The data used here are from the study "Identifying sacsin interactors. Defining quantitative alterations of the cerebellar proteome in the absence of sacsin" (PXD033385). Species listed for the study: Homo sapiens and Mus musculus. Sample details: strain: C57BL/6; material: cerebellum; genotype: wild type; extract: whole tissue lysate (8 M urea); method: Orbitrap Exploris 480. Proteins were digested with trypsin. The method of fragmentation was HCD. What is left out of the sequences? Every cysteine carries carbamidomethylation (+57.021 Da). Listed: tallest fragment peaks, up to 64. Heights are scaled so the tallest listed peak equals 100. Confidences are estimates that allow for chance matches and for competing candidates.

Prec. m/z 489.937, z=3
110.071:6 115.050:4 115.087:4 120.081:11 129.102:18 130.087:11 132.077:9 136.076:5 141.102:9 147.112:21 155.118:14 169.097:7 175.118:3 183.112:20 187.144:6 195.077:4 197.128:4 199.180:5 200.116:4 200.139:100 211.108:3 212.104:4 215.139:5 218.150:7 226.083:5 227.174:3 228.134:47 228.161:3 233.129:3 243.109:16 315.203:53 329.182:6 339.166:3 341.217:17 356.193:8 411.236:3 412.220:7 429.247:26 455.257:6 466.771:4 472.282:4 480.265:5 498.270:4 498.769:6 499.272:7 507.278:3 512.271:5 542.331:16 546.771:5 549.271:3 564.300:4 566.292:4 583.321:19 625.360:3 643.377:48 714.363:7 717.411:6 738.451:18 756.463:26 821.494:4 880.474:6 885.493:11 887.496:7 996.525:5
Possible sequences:
1) NLINQM[+15.9949]LT[-18.0106]INPAK (25%)
Neutral mass: 1466.789 Da
Fragment assignments: {"147.112": "y1", "218.150": "y2", "315.203": "y3", "429.247": "y4", "542.331": "y5", "625.360": "y6", "738.451": "y7", "885.493": "y8", "507.278": "y9^2", "564.300": "y10^2", "228.134": "b2", "341.217": "b3", "455.257": "b4", "583.321": "b5", "129.102": "y1-H2O", "130.087": "y1-NH3", "411.236": "y4-H2O", "412.220": "y4-NH3", "821.494": "y8-CH4SO", "996.525": "y9-NH3", "498.270": "y9-H2O^2", "498.769": "y9-NH3^2", "211.108": "b2-NH3", "566.292": "b5-NH3", "200.139": "a2", "141.102": "int PA-CO", "169.097": "int PA", "197.128": "int LT[-18.0106]", "199.180": "int LI-CO", "212.104": "int NP", "227.174": "int LI", "243.109": "int NQ", "356.193": "int INQ", "499.272": "y9-NH3^2 M+1"}